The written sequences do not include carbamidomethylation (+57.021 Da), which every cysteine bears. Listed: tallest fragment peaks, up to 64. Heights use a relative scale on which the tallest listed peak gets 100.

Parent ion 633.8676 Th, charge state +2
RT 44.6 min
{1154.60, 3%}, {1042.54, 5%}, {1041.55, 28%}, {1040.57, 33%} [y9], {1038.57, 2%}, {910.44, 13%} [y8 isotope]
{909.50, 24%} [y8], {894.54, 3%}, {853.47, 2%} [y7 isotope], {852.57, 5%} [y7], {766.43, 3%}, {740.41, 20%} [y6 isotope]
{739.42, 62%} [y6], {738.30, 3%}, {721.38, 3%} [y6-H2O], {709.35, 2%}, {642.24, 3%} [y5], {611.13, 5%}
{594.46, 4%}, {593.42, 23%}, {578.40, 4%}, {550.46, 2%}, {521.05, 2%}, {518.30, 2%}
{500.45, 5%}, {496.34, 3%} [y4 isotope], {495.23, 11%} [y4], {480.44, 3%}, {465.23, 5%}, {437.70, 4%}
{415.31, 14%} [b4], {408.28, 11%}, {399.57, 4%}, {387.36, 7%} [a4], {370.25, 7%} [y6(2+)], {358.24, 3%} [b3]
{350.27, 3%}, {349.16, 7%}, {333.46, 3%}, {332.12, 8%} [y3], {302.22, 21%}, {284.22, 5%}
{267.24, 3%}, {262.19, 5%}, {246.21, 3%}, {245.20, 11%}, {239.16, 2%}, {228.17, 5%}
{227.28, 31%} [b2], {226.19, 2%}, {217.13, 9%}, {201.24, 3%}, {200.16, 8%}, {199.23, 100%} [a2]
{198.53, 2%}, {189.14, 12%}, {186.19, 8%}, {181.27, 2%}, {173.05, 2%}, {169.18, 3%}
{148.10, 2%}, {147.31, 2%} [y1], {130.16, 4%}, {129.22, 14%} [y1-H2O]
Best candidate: LIMGLPFYGKK - confident
Modifications: none; Theoretical neutral mass: 1265.7206 Da; Precursor mass error: +0.0 ppm; Cleavages seen: 8 of 10; Precursor neutral mass: 1265.721 Da; Order not shown by the fragments: G9-K10

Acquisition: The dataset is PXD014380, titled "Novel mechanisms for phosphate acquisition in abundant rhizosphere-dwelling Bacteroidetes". This one is from Flavobacterium sp. 316. Sample details: strain: DSM2064 (UW101); treatment: phosphate replete; dose: 1.4 mM KH2PO4; medium: Minimal A medium with glucose. Proteins were digested with trypsin. The measurements were made on Orbitrap Fusion ETD. Fragment m/z values are accurate only to about 0.5.